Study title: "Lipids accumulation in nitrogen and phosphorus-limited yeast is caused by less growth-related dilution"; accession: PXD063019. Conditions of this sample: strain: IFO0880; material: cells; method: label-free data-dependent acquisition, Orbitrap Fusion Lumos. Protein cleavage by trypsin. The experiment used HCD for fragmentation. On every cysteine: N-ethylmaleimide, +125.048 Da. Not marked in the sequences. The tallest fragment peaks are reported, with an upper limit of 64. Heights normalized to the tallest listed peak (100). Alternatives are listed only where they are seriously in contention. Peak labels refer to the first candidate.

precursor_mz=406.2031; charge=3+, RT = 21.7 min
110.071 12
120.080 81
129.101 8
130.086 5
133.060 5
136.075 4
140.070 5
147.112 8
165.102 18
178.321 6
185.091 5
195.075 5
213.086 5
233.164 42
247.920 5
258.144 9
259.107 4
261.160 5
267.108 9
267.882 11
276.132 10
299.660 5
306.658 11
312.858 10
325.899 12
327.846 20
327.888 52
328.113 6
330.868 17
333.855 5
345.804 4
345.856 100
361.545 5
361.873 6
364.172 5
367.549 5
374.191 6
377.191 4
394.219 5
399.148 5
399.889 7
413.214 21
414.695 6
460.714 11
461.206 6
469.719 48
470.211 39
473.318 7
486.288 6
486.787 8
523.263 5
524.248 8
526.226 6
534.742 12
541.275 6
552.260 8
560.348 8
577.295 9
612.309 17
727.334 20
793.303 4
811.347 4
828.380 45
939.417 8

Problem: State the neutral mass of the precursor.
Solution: 1215.587 Da, found by subtracting 1.00728 from the m/z and multiplying the difference by 3.

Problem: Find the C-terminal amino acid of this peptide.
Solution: Lysine (K)

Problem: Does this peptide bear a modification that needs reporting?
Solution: None.

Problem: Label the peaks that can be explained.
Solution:
  147.112 y1 +K
  413.214 y3 +HE
  541.275 y4 +Q
  612.309 y5 +A
  306.658 y5++
  727.334 y6 +D
  364.172 y6++
  828.380 y7 +T
  414.695 y7++
  552.260 y9++ +FQ
  261.160 b2 +LF
  129.101 y1-H2O
  130.086 y1-NH3
  258.144 y2-H2O
  523.263 y4-H2O
  524.248 y4-NH3
  811.347 y7-NH3
  939.417 y8-NH3
  469.719 y8-H2O++
  470.211 y8-NH3++
  233.164 a2
  267.108 HE internal
  276.132 FQ internal
  110.071 Imm-H
  120.080 Imm-F

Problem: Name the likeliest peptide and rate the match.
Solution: LFQTDAQHEK [99%]

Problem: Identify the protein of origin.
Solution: RHTO0S03e00980g1_1 (RHTO0S_03e00980g, A0A061AT87, Rhodotorula toruloides), residues 10 to 19 (not unique: other genes encoding it, 1).